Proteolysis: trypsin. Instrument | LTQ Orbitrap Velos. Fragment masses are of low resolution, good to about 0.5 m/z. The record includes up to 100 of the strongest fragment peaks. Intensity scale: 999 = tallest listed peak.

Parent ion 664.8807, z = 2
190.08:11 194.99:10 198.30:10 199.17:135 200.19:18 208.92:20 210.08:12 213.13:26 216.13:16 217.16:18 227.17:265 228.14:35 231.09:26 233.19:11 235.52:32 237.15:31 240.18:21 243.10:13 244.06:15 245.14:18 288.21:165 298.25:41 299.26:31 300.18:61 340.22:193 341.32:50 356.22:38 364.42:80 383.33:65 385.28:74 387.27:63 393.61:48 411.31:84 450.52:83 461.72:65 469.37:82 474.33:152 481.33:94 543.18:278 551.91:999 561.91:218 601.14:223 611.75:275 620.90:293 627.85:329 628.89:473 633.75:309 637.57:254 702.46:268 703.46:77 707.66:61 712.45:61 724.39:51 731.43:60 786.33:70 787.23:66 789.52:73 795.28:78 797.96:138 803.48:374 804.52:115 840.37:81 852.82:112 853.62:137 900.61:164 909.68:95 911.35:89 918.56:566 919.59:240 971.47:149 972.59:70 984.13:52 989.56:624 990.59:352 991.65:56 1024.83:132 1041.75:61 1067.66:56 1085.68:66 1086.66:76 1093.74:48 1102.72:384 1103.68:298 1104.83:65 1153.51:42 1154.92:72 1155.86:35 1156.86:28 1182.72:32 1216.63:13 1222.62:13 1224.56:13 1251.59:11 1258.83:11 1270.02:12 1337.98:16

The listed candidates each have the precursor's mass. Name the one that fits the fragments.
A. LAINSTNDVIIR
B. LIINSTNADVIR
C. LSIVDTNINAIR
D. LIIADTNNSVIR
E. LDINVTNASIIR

D fits best. Match counts for b and y ions: 4 for A, 9 for B, 4 for C, 15 for D and 4 for E.

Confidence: high
Labelled peaks:
y2 +IR: 288.21
y3 +V: 387.27
y4 +S: 474.33
y6 +NN: 702.46
y7 +T: 803.48
y8 +D: 918.56
y9 +A: 989.56
y10 +I: 1102.72
y10++: 551.91
b2 +LI: 227.17
b3 +I: 340.22
b4 +A: 411.31
b10: 1041.75
y9-H2O: 971.47
y10-NH3: 1085.68
b7-NH3: 724.39
a2: 199.17
a4: 383.33
y6 iso1: 703.46
y7 iso1: 804.52
y8 iso1: 919.59
y9 iso1: 990.59
y10 iso1: 1103.68